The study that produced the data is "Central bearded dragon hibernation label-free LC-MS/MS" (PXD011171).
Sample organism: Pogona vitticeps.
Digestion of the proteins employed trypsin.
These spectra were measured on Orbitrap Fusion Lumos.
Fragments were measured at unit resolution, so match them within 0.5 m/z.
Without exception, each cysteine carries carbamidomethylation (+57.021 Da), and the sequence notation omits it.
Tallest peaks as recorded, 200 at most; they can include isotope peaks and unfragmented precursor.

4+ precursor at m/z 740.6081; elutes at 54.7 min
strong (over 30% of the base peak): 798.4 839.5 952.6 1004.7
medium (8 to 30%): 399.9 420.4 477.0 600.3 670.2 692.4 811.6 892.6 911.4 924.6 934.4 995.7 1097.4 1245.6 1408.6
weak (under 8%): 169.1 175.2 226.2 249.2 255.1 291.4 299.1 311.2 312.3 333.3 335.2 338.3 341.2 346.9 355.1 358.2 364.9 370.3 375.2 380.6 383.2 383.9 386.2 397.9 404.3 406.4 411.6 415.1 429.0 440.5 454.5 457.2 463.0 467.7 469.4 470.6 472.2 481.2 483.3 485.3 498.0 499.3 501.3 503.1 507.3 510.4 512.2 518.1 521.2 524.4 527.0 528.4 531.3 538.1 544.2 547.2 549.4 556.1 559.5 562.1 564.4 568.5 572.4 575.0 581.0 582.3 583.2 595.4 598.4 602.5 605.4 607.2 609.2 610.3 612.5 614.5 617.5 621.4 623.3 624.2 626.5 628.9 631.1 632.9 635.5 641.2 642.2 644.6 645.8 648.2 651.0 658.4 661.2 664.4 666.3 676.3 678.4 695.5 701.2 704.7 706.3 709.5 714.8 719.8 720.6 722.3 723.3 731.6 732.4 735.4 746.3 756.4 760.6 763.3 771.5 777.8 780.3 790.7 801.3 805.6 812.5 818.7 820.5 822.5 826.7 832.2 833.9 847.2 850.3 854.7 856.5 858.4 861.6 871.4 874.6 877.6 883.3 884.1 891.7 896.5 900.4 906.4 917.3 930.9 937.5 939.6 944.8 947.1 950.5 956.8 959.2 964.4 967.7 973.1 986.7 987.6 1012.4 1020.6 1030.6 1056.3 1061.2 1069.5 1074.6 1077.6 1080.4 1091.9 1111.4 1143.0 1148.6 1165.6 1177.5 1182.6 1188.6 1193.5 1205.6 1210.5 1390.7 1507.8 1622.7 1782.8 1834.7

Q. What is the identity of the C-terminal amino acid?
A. R, arginine.

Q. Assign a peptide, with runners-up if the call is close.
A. GPRPVGQFIPQCDVYGNYLPTQCHR
Certainty: 0.99

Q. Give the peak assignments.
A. 472.2 (y3); 600.3 (y4); 798.4 (y6); 399.9 (y6 2+); 911.4 (y7); 1074.6 (y8); 1188.6 (y9); 1245.6 (y10); 623.3 (y10 2+); 1408.6 (y11); 1507.8 (y12); 1622.7 (y13); 1782.8 (y14); 1004.7 (y16 2+); 670.2 (y16 3+); 1061.2 (y17 2+); 507.3 (b5); 692.4 (b7); 346.9 (b7 2+); 839.5 (b8); 420.4 (b8 2+); 952.6 (b9); 477.0 (b9 2+); 582.3 (y4-H2O); 780.3 (y6-H2O); 995.7 (y16-H2O 2+); 822.5 (b8-NH3); 934.4 (b17-H2O 2+); 924.6 (a9); 811.6 (a8 or y13 2+); 583.2 (y4-H2O isotope)

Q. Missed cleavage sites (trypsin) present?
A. Zero.

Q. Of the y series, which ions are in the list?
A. y3, y4, y6, y7, y8, y9, y10, y11, y12, y13, y14, y16 and y17.

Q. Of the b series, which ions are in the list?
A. b5, b7, b8 and b9.